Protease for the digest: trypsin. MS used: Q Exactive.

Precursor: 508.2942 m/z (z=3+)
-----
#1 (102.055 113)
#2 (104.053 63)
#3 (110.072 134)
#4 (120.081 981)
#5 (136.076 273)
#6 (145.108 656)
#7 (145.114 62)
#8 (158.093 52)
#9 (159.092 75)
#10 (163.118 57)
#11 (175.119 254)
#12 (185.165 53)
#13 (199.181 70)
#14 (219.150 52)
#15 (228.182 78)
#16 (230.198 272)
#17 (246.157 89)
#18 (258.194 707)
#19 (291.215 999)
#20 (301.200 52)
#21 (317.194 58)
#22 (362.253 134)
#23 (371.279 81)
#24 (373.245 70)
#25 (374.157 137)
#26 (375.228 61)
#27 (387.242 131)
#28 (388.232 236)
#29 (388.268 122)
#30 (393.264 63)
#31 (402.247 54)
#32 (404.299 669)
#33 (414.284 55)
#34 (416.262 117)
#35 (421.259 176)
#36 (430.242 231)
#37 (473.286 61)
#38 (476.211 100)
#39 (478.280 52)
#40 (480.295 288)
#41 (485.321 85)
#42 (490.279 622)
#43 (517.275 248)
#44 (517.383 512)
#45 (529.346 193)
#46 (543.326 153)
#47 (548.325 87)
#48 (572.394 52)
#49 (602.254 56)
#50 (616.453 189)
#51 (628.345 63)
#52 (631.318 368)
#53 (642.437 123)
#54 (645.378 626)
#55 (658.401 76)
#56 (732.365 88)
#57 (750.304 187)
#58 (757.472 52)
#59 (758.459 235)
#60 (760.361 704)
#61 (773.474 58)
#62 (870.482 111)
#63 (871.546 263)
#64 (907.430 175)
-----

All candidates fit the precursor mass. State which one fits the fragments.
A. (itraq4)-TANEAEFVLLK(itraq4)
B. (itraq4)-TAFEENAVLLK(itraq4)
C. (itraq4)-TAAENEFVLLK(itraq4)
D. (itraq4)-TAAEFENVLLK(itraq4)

Answer: C

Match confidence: almost certain
Ion assignments: 102.055 immonium E, 120.081 immonium F, 145.108 cleaved tag, 246.157 b(1), 291.215 y(1), 317.194 b(2), 388.232 b(3), 404.299 y(2), 517.275 b(4), 517.383 y(3), 616.453 y(4), 631.318 b(5), 732.365 a(6), 760.361 b(6), 907.430 b(7)